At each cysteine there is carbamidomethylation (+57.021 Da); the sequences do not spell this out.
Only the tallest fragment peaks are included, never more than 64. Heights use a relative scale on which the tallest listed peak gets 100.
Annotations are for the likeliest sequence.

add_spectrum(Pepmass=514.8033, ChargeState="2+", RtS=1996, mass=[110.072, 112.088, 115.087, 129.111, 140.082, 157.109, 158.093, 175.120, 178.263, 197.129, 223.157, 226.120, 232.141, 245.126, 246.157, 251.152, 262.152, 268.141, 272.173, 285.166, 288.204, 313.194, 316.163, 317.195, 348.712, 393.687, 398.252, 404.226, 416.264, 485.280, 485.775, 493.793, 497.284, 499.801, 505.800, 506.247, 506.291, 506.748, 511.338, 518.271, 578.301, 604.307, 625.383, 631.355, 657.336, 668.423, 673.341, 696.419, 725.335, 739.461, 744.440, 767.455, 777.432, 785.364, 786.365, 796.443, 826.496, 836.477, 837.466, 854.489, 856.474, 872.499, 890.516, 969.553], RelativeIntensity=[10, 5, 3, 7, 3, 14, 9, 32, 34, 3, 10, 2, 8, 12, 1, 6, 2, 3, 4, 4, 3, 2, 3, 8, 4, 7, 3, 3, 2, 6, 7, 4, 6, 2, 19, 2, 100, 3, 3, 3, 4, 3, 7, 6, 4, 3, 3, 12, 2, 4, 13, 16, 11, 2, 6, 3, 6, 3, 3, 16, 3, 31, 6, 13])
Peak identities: 112.09 -> imm(R-NH3); 157.11 -> y1-H2O; 158.09 -> y1-NH3; 175.12 -> y1; 245.13 -> y2-NH3; 262.15 -> y2; 268.14 -> b2-NH3; 285.17 -> b2; 313.19 -> b5^2; 316.16 -> y3-NH3; 348.71 -> b6^2; 398.25 -> b3; 404.23 -> y4; 505.80 -> parent-H2O^2; 506.29 -> parent-NH3^2; 511.34 -> b4; 518.27 -> y5; 625.38 -> b5; 631.36 -> y6; 668.42 -> a6; 696.42 -> b6; 739.46 -> a7; 744.44 -> y7; 767.46 -> b7; 826.50 -> a8; 836.48 -> b8-H2O; 837.47 -> b8-NH3; 854.49 -> b8; 872.50 -> y8
Assignment: RQILNAASR [99%]
Molecular formula: C42H77N17O13
Monoisotopic mass: 1027.5887 Da
Matched intensity: 63%
Cleavages seen: 8 of 8
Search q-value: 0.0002
Taxon: Rhizobium etli

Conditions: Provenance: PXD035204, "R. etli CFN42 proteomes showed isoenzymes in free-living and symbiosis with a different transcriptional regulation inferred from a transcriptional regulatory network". Source organism: Rhizobium etli CFN 42. Comparative proteomics of Rhizobium etli CFN42 grown free-living for 6 h in ammonium-succinate minimal medium versus bacteroids isolated from Phaseolus vulgaris nodules at 18 days post-inoculation. Protein profiles were used to identify condition-specific isoenzymes and to infer transcriptional regulatory networks for each state. Sample conditions: strain: CFN42; material: bacteroids from root nodules; setting: symbiosis with Phaseolus vulgaris; time: 18 days post-inoculation. Proteins were cut into peptides with trypsin. Tandem mass spectra were obtained on LTQ by means of HCD fragmentation.